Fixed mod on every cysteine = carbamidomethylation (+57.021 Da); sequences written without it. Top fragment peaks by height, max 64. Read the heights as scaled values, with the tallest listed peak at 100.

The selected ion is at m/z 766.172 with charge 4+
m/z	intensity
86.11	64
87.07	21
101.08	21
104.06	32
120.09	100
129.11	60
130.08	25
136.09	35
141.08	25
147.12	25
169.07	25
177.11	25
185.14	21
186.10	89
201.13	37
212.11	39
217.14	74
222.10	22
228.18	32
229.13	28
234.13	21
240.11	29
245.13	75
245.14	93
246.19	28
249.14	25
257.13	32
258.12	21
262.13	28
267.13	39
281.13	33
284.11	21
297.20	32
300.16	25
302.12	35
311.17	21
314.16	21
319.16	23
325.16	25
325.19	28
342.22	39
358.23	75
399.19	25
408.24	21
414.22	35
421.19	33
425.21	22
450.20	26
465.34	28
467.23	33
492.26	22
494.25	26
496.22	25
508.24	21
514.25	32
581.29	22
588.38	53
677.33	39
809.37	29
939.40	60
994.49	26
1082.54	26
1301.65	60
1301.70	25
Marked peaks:
| m/z | ion |
|---|---|
| 588.38 | y6+ |
| 467.23 | b5-H2O+ |
| 257.13 | b3+ |
| 229.13 | a3+ |
| 1301.70 | y14+ |
| 581.29 | b6-NH3+ |
Leading candidate: ANALDLIGFNFPFIVKPSNAGSSLGVSVVK
Estimated probability: 60%
Precursor neutral mass: 3060.659 Da

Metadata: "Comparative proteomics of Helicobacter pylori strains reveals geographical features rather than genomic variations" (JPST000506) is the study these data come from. Sample conditions: organism: Helicobacter pylori. Digested with trypsin.